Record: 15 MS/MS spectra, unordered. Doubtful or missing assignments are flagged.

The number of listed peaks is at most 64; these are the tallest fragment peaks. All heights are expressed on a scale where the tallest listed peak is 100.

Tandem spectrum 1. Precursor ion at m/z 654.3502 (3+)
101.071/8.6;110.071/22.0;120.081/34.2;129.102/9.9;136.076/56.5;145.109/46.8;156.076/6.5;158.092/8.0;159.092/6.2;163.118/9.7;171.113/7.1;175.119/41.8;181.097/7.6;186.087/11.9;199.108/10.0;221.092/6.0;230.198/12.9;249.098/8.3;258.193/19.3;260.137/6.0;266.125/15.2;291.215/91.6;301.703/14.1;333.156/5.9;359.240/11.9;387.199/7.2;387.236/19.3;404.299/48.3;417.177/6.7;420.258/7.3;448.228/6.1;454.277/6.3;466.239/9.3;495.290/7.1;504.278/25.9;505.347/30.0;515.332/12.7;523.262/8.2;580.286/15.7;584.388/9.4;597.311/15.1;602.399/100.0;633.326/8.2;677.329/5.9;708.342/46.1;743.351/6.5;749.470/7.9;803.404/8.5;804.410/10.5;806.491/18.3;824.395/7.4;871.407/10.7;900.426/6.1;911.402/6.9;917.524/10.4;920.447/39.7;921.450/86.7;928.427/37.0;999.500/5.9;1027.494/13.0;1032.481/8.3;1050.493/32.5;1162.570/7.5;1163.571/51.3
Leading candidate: HQSLGGQYGVQGFPTIK[iTRAQ4plex] (confidence 99%)
Annotation: 291.215 y1, 404.299 y2, 505.347 y3, 602.399 y4, 301.703 y4 2+, 749.470 y5, 806.491 y6, 266.125 b2, 466.239 b4, 523.262 b5, 580.286 b6, 708.342 b7, 871.407 b8, 928.427 b9, 1027.494 b10, 584.388 y4-H2O, 917.524 y7-NH3, 249.098 b2-NH3, 448.228 b4-H2O, 911.402 b9-NH3, 900.426 a9, 999.500 a10, 158.092 int GQ-CO, 171.113 int LG, 181.097 int PT-H2O, 186.087 int GQ, 199.108 int PT, 221.092 int YG, 333.156 int QGF, 101.071 imm(Q), 110.071 imm(H), 120.081 imm(F), 136.076 imm(Y), 145.109 tag ion

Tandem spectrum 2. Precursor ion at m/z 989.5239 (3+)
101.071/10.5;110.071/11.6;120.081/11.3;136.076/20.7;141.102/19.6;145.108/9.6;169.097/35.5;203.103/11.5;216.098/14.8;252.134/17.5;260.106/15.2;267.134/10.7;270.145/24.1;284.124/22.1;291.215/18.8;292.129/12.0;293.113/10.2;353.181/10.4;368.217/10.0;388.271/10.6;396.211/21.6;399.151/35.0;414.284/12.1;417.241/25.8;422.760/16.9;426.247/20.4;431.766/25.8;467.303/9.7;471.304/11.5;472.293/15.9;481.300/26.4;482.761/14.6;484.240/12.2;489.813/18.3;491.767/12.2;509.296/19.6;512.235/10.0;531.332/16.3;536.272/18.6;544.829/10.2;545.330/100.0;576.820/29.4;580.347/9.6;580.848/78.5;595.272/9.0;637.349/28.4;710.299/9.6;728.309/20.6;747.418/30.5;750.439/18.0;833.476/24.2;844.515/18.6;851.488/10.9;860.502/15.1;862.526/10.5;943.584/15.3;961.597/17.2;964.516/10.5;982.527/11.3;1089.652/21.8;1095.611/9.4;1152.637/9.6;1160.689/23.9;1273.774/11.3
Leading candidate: [iTRAQ4plex]-K[iTRAQ4plex]GSITSVQAIYVPADDLTDPAPATTF (confidence 90%)
Annotation: 267.134 y2, 536.272 y5, 862.526 b6, 431.766 b6 2+, 961.597 b7, 481.300 b7 2+, 1089.652 b8, 545.330 b8 2+, 1160.689 b9, 580.848 b9 2+, 1273.774 b10, 844.515 b6-H2O, 422.760 b6-H2O 2+, 943.584 b7-H2O, 472.293 b7-H2O 2+, 252.134 int PAT-H2O, 270.145 int PAT, 284.124 int PAD, 399.151 int PADD, 512.235 int PADDL, 101.071 imm(Q), 120.081 imm(F), 136.076 imm(Y), 145.108 tag ion

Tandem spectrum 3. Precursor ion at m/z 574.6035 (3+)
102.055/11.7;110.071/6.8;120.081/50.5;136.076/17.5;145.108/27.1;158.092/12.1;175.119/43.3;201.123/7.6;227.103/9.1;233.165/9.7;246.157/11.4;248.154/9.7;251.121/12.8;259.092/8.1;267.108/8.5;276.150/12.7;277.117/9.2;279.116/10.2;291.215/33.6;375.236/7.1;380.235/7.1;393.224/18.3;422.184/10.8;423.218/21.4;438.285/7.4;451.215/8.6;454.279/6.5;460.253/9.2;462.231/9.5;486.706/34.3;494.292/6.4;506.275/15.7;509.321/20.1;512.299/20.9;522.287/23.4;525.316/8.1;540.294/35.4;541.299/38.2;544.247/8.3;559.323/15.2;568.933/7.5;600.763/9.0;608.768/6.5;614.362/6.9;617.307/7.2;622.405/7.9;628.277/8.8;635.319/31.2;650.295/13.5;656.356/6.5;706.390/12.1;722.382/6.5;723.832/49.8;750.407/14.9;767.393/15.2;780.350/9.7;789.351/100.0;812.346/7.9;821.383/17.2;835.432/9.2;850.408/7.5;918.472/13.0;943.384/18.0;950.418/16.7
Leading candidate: [iTRAQ4plex]-MFVLDEADEMLSR with a sodium ion in place of a proton (+21.982 Da); the site is not settled (confidence 90%)
Annotation: 175.119 y1, 375.236 y3, 506.275 y4, 635.319 y5, 821.383 y7, 486.706 y8 2+, 600.763 y10 2+, 650.295 y11 2+, 723.832 y12 2+, 276.150 b1, 423.218 b2, 522.287 b3, 158.092 y1-NH3, 617.307 y5-H2O, 248.154 a1, 494.292 a3, 568.933 precursor-NH3 3+, 102.055 imm(E), 120.081 imm(F), 145.108 tag ion

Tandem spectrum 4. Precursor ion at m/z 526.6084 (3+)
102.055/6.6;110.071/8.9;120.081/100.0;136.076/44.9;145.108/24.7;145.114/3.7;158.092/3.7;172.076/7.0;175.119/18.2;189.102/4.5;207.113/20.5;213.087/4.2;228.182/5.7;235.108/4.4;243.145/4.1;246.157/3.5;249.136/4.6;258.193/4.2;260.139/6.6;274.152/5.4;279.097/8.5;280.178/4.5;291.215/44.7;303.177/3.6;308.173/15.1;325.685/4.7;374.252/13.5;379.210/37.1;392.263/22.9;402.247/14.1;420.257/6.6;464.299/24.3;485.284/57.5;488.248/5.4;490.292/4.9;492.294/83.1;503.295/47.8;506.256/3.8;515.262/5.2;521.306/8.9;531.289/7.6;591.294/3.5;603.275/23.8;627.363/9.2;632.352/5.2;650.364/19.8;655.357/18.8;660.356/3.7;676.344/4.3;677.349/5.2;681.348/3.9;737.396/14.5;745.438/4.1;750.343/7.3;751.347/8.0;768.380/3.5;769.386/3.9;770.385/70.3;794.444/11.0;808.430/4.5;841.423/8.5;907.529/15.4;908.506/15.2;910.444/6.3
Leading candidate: [iTRAQ4plex]-YALYDASFE[Dehydrated]TK[iTRAQ4plex] (confidence 55%) / [iTRAQ4plex]-YALYDASFET[Dehydrated]K[iTRAQ4plex] (confidence 35%)
Annotation, taking the likeliest candidate: 291.215 y1, 392.263 y2, 503.295 y3, 650.364 y4, 325.685 y4 2+, 737.396 y5, 808.430 y6, 308.173 b1, 379.210 b2, 492.294 b3, 655.357 b4, 770.385 b5, 841.423 b6, 374.252 y2-H2O, 485.284 y3-H2O, 243.145 y3-H2O 2+, 632.352 y4-H2O, 910.444 b7-H2O, 280.178 a1, 464.299 a3, 627.363 a4, 207.113 int SF-CO, 213.087 int E[Dehydrated]T, 235.108 int SF, 279.097 int YD, 120.081 imm(F), 136.076 imm(Y), 145.108 tag ion

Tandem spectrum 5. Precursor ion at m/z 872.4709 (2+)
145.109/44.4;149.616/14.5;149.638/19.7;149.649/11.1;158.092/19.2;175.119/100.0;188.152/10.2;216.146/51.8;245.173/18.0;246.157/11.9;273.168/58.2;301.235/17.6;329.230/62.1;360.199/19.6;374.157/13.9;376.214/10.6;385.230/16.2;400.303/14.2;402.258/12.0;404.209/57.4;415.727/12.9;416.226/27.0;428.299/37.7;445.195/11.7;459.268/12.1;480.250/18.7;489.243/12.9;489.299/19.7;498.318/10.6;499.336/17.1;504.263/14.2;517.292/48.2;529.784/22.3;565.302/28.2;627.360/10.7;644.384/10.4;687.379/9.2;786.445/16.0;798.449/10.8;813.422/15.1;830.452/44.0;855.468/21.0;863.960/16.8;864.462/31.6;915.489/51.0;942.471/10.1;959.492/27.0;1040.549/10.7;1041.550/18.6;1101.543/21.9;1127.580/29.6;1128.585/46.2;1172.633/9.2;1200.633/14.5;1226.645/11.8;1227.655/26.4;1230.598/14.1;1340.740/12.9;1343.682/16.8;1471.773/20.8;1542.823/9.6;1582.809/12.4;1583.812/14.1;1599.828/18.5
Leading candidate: [iTRAQ4plex]-QMLVSGQGPLVENAR isolated at M+1 (confidence 99%)
Annotation: 175.119 y1, 246.157 y2, 360.199 y3, 489.243 y4, 798.449 y7, 855.468 y8, 1040.549 y10, 1127.580 y11, 1226.645 y12, 273.168 b1, 404.209 b2, 517.292 b3, 158.092 y1-NH3, 245.173 a1, 376.214 a2, 489.299 a3, 145.109 tag ion, 1041.550 y10 isotope, 1128.585 y11 isotope, 1227.655 y12 isotope

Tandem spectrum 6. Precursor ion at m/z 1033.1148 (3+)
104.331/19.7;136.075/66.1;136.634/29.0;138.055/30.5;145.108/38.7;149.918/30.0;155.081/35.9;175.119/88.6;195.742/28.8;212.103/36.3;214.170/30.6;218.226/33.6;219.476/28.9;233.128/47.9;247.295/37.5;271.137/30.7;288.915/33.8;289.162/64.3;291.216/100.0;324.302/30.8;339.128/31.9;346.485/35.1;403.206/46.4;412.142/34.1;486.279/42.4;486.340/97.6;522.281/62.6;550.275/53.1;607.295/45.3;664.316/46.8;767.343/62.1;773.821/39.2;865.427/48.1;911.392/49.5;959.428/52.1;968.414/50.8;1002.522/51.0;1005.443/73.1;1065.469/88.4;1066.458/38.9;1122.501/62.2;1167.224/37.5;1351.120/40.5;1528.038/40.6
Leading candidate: [iTRAQ4plex]-SGNFGGSRN[Deamidated]MGGPYGGGNYGPGGSGGSGGYGGR (confidence 70%) / [iTRAQ4plex]-SGNFGGSRNMGGPYGGGN[Deamidated]YGPGGSGGSGGYGGR (confidence 15%) / [iTRAQ4plex]-SGNFGGSRNMGGPYGGGNYGPGGSGGSGGYGGR isolated at M+1 (confidence 10%)
Annotation, taking the likeliest candidate: 175.119 y1, 767.343 y9, 911.392 y11, 968.414 y12, 1065.469 y13, 1122.501 y14, 289.162 b2, 403.206 b3, 550.275 b4, 607.295 b5, 664.316 b6, 1005.443 b9-NH3, 522.281 a4, 212.103 int GGP, 136.075 imm(Y), 145.108 tag ion

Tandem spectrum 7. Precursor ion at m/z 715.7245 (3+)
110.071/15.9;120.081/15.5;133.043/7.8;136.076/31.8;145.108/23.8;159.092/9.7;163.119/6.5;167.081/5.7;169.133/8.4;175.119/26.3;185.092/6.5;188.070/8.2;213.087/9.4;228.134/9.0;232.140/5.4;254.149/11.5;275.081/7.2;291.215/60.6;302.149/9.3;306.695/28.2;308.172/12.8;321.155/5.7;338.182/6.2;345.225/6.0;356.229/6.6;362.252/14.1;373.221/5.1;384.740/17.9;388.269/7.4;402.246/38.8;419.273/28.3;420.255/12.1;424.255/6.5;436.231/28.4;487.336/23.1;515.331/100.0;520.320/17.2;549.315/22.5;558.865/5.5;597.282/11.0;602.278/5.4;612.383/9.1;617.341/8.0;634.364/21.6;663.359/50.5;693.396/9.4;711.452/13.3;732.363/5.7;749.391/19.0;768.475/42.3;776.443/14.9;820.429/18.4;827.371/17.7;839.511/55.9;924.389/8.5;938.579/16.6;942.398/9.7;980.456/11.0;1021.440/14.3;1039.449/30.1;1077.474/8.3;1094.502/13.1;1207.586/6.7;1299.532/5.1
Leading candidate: [iTRAQ4plex]-SLGLPVGAVINC[Carbamidomethyl]ADNTGAK[iTRAQ4plex] (confidence 99%)
Annotation: 291.215 y1, 362.252 y2, 419.273 y3, 520.320 y4, 634.364 y5, 749.391 y6, 820.429 y7, 980.456 y8, 1094.502 y9, 1207.586 y10, 232.140 b1, 345.225 b2, 402.246 b3, 515.331 b4, 612.383 b5, 711.452 b6, 768.475 b7, 839.511 b8, 938.579 b9, 617.341 y5-NH3, 732.363 y6-NH3, 1077.474 y9-NH3, 487.336 a4, 228.134 int IN, 254.149 int PVG, 275.081 int NC[Carbamidomethyl], 424.255 int PVGAV, 133.043 imm(C(cam)), 145.108 tag ion

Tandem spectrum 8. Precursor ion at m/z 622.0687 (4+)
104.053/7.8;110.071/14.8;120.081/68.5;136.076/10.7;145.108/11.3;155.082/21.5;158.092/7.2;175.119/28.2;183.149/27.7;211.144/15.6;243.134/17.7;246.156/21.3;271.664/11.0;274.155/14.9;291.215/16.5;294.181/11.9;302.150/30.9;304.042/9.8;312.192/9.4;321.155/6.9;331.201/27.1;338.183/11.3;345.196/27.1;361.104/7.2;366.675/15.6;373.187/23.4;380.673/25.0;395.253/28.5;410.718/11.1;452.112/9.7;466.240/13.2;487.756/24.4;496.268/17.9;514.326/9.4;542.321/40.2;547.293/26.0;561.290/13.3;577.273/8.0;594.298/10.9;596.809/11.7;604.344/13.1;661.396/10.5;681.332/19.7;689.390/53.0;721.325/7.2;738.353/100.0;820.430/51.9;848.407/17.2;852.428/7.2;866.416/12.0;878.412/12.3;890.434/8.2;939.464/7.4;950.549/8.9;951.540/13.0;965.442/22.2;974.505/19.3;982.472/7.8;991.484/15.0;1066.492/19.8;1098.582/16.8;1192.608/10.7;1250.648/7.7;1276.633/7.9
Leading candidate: [iTRAQ4plex]-LHFFMPGFAPLTSR[Deamidated]GSQQYR (confidence 90%)
Annotation: 175.119 y1, 338.183 y2, 466.240 y3, 594.298 y4, 681.332 y5, 738.353 y6, 982.472 y8, 395.253 b2, 542.321 b3, 271.664 b3 2+, 689.390 b4, 345.196 b4 2+, 820.430 b5, 410.718 b5 2+, 974.505 b7, 487.756 b7 2+, 561.290 b8 2+, 1192.608 b9, 596.809 b9 2+, 158.092 y1-NH3, 321.155 y2-NH3, 577.273 y4-NH3, 721.325 y6-NH3, 878.412 y7-NH3, 965.442 y8-NH3, 1066.492 y9-NH3, 1276.633 y11-NH3, 890.434 y16-NH3 2+, 514.326 a3, 661.396 a4, 155.082 int PG, 183.149 int PL-CO, 211.144 int PL, 294.181 int PLT-H2O, 302.150 int PGF, 312.192 int PLT, 373.187 int PGFA, 104.053 imm(M), 110.071 imm(H), 120.081 imm(F), 136.076 imm(Y), 145.108 tag ion

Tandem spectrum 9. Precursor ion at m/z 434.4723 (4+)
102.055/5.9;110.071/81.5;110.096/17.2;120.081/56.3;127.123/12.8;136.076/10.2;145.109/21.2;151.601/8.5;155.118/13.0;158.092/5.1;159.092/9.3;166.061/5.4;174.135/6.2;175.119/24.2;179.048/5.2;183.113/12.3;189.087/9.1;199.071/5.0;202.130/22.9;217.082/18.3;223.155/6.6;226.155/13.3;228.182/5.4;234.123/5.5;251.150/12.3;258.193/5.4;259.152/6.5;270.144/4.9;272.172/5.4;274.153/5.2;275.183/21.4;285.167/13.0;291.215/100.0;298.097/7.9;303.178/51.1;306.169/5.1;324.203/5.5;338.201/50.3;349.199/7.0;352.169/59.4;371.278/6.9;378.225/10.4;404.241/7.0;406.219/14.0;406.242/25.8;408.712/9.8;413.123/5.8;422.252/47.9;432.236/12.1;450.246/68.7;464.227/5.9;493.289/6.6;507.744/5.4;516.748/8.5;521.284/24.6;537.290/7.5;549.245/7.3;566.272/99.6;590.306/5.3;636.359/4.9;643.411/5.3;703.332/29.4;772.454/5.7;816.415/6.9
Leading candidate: [iTRAQ4plex]-GTFASLSE[Dehydrated]LHC[Carbamidomethyl]DK[iTRAQ4plex] (confidence 50%) / [iTRAQ4plex]-GTFAS[Dehydrated]LSELHC[Carbamidomethyl]DK[iTRAQ4plex] (confidence 25%) / [iTRAQ4plex]-GTFASLS[Dehydrated]ELHC[Carbamidomethyl]DK[iTRAQ4plex] (confidence 15%)
Annotation, taking the likeliest candidate: 291.215 y1, 406.242 y2, 566.272 y3, 703.332 y4, 352.169 y4 2+, 816.415 y5, 408.712 y5 2+, 464.227 y6 2+, 507.744 y7 2+, 202.130 b1, 303.178 b2, 450.246 b3, 521.284 b4, 549.245 y3-NH3, 285.167 b2-H2O, 432.236 b3-H2O, 590.306 b5-H2O, 174.135 a1, 275.183 a2, 422.252 a3, 493.289 a4, 199.071 int SE[Dehydrated], 223.155 int LH-CO, 251.150 int LH, 298.097 int HC[Carbamidomethyl], 413.123 int HC[Carbamidomethyl]D, 110.071 imm(H), 120.081 imm(F), 145.109 tag ion

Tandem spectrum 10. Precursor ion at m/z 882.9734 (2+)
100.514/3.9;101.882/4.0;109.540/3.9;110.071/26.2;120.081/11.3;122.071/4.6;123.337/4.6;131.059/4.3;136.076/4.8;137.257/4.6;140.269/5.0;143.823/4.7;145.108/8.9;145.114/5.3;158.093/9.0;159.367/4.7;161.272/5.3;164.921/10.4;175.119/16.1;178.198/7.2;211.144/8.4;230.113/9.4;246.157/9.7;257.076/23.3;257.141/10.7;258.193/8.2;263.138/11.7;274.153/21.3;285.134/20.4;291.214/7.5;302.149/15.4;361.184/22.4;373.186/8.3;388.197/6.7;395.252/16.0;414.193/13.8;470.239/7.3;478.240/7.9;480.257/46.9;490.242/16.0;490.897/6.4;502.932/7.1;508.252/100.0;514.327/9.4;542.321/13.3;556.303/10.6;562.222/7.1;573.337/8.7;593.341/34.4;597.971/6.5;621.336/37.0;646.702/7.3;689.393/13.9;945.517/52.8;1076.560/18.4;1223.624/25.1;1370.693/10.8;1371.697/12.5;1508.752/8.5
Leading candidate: no reliable match

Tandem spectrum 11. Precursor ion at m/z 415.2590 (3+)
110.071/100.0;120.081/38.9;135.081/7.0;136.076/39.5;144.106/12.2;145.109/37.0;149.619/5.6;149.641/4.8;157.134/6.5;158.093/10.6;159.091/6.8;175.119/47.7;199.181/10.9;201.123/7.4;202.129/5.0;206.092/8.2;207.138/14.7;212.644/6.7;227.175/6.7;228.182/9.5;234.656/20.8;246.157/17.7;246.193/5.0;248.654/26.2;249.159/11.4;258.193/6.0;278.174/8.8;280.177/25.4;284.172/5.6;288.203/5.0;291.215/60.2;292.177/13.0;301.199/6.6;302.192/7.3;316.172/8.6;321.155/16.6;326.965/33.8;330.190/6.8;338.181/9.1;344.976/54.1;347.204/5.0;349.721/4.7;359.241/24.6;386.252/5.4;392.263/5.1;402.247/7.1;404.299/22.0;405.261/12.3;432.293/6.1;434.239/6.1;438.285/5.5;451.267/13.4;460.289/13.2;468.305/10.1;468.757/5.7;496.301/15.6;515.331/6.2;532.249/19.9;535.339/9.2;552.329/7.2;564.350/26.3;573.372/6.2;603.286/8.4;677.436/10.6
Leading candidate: [iTRAQ4plex]-TIHAILLYR (confidence 99%)
Annotation: 175.119 y1, 338.181 y2, 451.267 y3, 564.350 y4, 677.436 y5, 246.157 b1, 359.241 b2, 496.301 b3, 248.654 b3 2+, 284.172 b4 2+, 158.093 y1-NH3, 321.155 y2-NH3, 434.239 y3-NH3, 468.305 a3, 110.071 imm(H), 136.076 imm(Y), 145.109 tag ion

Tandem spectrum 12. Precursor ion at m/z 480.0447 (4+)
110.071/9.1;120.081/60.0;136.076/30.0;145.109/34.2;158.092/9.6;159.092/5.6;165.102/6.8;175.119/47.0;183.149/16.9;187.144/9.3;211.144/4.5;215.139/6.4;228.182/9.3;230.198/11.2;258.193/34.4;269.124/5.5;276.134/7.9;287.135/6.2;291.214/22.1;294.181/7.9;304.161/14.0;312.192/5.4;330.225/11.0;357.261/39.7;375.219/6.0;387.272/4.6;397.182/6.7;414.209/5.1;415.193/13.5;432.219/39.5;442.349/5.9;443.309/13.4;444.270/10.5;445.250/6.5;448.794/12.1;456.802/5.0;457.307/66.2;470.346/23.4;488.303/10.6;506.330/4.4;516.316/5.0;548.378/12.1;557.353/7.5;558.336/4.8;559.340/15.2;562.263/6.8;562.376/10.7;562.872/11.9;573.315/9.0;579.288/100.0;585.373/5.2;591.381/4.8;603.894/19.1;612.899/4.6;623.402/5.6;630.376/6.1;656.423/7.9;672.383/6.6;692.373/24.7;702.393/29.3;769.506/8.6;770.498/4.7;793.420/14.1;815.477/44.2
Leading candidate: [iTRAQ4plex]-LVINGK[iTRAQ4plex]PITIFQER isolated at M+1 (confidence 99%)
Annotation: 175.119 y1, 304.161 y2, 432.219 y3, 579.288 y4, 692.373 y5, 793.420 y6, 258.193 b1, 357.261 b2, 470.346 b3, 457.307 b6 2+, 562.376 b8 2+, 612.899 b9 2+, 158.092 y1-NH3, 287.135 y2-NH3, 414.209 y3-H2O, 415.193 y3-NH3, 562.263 y4-NH3, 623.402 b5-H2O, 448.794 b6-NH3 2+, 603.894 b9-H2O 2+, 230.198 a1, 442.349 a3, 183.149 int PI-CO, 187.144 int IT-CO, 211.144 int PI, 215.139 int IT, 276.134 int FQ, 294.181 int PIT-H2O, 312.192 int PIT, 330.225 int GK[iTRAQ4plex], 444.270 int NGK[iTRAQ4plex], 557.353 int INGK[iTRAQ4plex], 120.081 imm(F), 145.109 tag ion

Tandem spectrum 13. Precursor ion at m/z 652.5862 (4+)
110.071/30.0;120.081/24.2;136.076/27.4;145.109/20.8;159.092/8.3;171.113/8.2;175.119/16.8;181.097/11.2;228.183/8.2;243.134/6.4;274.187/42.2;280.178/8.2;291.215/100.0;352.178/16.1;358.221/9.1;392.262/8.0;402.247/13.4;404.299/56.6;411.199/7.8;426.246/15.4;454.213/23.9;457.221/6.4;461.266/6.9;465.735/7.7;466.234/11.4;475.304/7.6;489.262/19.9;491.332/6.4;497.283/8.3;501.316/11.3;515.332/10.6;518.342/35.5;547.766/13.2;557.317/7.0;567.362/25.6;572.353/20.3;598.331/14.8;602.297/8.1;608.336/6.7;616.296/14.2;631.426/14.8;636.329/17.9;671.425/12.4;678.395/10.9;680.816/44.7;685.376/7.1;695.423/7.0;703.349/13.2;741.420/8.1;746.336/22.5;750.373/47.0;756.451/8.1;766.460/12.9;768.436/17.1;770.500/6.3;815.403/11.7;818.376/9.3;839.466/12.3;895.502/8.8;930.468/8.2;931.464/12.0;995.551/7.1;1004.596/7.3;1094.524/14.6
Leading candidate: [iTRAQ4plex]-TREGN[Deamidated]DLYHEMIESGVINLK[iTRAQ4plex] (confidence 95%)
Annotation: 291.215 y1, 404.299 y2, 518.342 y3, 631.426 y4, 703.349 b5, 352.178 b5 2+, 818.376 b6, 931.464 b7, 466.234 b7 2+, 1094.524 b8, 547.766 b8 2+, 616.296 b9 2+, 411.199 b9 3+, 680.816 b10 2+, 454.213 b10 3+, 746.336 b11 2+, 274.187 y1-NH3, 501.316 y3-NH3, 243.134 int IE, 110.071 imm(H), 136.076 imm(Y), 145.109 tag ion

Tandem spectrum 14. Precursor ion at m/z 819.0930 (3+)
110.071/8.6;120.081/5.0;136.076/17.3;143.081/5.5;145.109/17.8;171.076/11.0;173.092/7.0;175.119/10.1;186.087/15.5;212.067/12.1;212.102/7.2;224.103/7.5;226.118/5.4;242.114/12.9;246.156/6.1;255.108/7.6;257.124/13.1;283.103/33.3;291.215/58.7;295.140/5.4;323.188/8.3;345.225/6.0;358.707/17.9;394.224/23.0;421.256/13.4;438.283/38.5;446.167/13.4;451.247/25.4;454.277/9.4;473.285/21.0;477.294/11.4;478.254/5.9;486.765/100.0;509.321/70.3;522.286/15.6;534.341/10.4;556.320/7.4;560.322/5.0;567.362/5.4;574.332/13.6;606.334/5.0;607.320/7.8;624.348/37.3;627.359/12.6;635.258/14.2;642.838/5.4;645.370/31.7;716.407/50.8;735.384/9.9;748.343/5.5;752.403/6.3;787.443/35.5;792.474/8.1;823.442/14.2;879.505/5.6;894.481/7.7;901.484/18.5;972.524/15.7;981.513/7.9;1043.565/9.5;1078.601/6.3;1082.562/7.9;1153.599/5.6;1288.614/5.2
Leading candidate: [iTRAQ4plex]-TVQTAAANAASTAATSAAQN[Deamidated]AFK[iTRAQ4plex] (confidence 99%)
Annotation: 291.215 y1, 438.283 y2, 509.321 y3, 624.348 y4, 752.403 y5, 823.442 y6, 894.481 y7, 981.513 y8, 1082.562 y9, 1153.599 y10, 246.156 b1, 345.225 b2, 473.285 b3, 574.332 b4, 645.370 b5, 716.407 b6, 787.443 b7, 901.484 b8, 972.524 b9, 1043.565 b10, 421.256 y2-NH3, 606.334 y4-H2O, 607.320 y4-NH3, 735.384 y5-NH3, 556.320 b4-H2O, 627.359 b5-H2O, 143.081 int AA, 173.092 int TA, 186.087 int AN, 257.124 int AAN, 120.081 imm(F), 145.109 tag ion

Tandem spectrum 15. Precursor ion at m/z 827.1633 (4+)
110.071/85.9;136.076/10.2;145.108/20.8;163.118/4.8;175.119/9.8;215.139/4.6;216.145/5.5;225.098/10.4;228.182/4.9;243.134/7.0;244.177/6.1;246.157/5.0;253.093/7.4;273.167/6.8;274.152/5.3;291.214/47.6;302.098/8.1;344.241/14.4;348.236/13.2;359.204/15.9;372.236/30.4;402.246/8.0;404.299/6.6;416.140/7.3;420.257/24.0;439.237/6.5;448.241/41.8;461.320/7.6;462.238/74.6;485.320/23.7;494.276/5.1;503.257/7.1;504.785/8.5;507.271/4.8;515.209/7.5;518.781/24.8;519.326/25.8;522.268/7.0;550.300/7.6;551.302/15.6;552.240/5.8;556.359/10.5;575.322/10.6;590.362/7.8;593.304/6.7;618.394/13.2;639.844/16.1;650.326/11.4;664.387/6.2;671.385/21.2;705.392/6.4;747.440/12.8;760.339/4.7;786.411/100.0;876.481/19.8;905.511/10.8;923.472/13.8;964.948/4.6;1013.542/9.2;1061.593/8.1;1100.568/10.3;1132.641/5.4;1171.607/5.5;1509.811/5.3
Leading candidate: [iTRAQ4plex]-AGVLADDHLIEVN[Deamidated]GENVENASHEEVVEK[iTRAQ4plex] (confidence 65%) / [iTRAQ4plex]-AGVLADDHLIEVNGENVEN[Deamidated]ASHEEVVEK[iTRAQ4plex] (confidence 10%) / [iTRAQ4plex]-AGVLADDHLIEVNGEN[Deamidated]VENASHEEVVEK[iTRAQ4plex] (confidence 10%)
Annotation, taking the likeliest candidate: 291.214 y1, 420.257 y2, 519.326 y3, 618.394 y4, 747.440 y5, 876.481 y6, 1013.542 y7, 507.271 y7 2+, 1100.568 y8, 1171.607 y9, 964.948 y16 2+, 216.145 b1, 273.167 b2, 372.236 b3, 485.320 b4, 556.359 b5, 671.385 b6, 786.411 b7, 923.472 b8, 462.238 b8 2+, 518.781 b9 2+, 575.322 b10 2+, 639.844 b11 2+, 402.246 y2-H2O, 344.241 a3, 215.139 int IE-CO, 225.098 int SH, 243.134 int IE, 253.093 int DH, 302.098 int ADD, 416.140 int N[Deamidated]GEN, 110.071 imm(H), 145.108 tag ion

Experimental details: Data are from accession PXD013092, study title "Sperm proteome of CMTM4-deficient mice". Sample source (organism): Mus musculus. The sample: material: sperm; itraq mix: Cmtm4 knockout and wild type. Digest: trypsin. The data come from Q Exactive.